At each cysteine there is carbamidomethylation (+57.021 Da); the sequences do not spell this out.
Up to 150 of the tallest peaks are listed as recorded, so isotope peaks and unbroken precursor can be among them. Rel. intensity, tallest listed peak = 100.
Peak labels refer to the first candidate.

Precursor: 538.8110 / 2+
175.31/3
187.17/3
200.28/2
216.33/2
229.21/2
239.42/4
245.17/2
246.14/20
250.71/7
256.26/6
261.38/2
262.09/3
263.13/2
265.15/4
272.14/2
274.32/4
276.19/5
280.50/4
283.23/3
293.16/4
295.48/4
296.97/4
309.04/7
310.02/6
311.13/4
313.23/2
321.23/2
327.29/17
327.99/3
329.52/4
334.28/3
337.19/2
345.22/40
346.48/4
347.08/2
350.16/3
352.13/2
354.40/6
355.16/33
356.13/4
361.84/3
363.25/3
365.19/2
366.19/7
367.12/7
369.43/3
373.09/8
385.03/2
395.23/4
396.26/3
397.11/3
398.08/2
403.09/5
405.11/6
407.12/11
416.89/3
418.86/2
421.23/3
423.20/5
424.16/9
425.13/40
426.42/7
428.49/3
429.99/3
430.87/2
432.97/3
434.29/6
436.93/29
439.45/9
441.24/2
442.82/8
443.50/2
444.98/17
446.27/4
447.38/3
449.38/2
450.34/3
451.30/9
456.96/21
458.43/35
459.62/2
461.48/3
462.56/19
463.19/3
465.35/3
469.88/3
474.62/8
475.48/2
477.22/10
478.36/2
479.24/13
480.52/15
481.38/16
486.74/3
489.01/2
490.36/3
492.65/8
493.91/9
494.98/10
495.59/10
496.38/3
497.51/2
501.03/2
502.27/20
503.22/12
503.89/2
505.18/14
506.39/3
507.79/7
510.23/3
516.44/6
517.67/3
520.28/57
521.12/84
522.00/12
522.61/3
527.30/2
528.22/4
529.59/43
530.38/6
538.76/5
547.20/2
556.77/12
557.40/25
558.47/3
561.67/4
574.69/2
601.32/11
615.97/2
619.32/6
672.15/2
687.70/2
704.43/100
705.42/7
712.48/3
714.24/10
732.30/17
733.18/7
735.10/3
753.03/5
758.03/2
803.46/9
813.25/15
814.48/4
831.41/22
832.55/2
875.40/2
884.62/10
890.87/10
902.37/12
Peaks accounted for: 345.22 [y3], 458.43 [y4], 557.40 [y5], 704.43 [y6], 803.46 [y7], 373.09 [b4], 520.28 [b5], 619.32 [b6], 732.30 [b7], 831.41 [b8], 902.37 [b9], 327.29 [y3-H2O], 355.16 [b4-H2O], 502.27 [b5-H2O], 601.32 [b6-H2O], 246.14 [y2 or a3], 529.59 [parent-H2O^2], 356.13 [b4-H2O M+1], 459.62 [y4 M+1], 558.47 [y5 M+1], 705.42 [y6 M+1], 733.18 [b7 M+1], 832.55 [b8 M+1]
Best candidate: ADSVFVLVAR, probability 99%
Formula: C49H81N13O14
Calculated monoisotopic mass: 1075.6026 Da
Bond coverage: 7 of 9

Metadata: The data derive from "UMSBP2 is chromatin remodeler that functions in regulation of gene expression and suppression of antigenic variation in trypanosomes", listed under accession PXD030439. The biological source of the sample is Trypanosoma brucei. Digestion enzyme: trypsin. Acquisition: CID on LTQ Orbitrap. MS2 resolution: low (0.5 m/z tolerance).